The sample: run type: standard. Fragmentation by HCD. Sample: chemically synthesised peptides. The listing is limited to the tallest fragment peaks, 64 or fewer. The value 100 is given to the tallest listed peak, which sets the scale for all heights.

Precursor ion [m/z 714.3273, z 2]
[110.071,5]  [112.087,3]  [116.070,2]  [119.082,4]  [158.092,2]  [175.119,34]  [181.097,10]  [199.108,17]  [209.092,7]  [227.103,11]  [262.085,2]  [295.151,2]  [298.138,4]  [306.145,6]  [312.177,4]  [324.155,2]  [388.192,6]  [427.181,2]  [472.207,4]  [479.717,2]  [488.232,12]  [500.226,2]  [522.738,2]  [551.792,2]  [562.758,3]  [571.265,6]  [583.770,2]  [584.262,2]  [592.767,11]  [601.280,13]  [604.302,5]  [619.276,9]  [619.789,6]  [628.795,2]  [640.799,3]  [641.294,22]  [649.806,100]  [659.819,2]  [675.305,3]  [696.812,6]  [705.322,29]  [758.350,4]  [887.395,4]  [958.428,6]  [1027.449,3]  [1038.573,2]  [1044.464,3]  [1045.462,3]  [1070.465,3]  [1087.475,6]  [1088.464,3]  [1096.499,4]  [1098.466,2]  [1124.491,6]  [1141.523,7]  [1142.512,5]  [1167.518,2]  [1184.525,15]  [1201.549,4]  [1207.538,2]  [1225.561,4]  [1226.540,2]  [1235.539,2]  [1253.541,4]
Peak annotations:
y1 +R	175.119
y2 +H	312.177
y3 +C[Carbamidomethyl]	472.207
y4 +F	619.276
y5(2+) +R	388.192
y7(2+) +AE	488.232
y9 +PE	1201.549
y9(2+)	601.280
y10(2+) +P	649.806
b2 +EP	227.103
b3 +P	324.155
b10	1253.541
y1-17	158.092
y2-17	295.151
y5-17	758.350
y6-17	887.395
y7-17	958.428
y7-17(2+)	479.717
y8-17	1087.475
y9-17	1184.525
y9-17(2+)	592.767
y10-18(2+)	640.799
y10-17(2+)	641.294
b2-18	209.092
b3-18	306.145
b9-18	1098.466
a2	199.108
parent-18(2+)	705.322
internal PEA	298.138
internal PEAE	427.181
imm(H)	110.071
imm(R-17)	112.087
Assignment: EPPEAERFC[Carbamidomethyl]HR
Confidence: 99%
Alternative assignments: none found
Precursor mass error: -0.8 ppm
Bonds covered: 9 of 10
Observed mass: 1426.640 Da
Order not fixed by the main ion series: A5-E6